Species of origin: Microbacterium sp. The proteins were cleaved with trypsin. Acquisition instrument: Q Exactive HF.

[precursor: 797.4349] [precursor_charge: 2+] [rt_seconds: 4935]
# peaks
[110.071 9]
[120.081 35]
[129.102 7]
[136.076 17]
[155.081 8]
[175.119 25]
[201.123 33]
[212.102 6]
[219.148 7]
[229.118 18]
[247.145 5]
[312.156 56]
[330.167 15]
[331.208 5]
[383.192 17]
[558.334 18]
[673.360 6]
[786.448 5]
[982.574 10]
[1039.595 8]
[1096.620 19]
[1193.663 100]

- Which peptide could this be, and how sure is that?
  1) DLTAPGGPVLDNLGVR (99%)

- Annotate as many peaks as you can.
  155.081 PG internal; 175.119 y1; 201.123 a2; 212.102 PGG internal; 229.118 b2; 312.156 b3-18; 330.167 b3; 331.208 y3; 383.192 b4-18; 558.334 y5; 673.360 y6; 786.448 y7; 982.574 y9; 1039.595 y10; 1096.620 y11; 1193.663 y12

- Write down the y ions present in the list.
  y1, y3, y5, y6, y7, y9, y10, y11 and y12.

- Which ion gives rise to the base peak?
  Assignment for m/z 1193.663: y12, i.e. the last 12 residues (PGGPVLDNLGVR), charge 1+.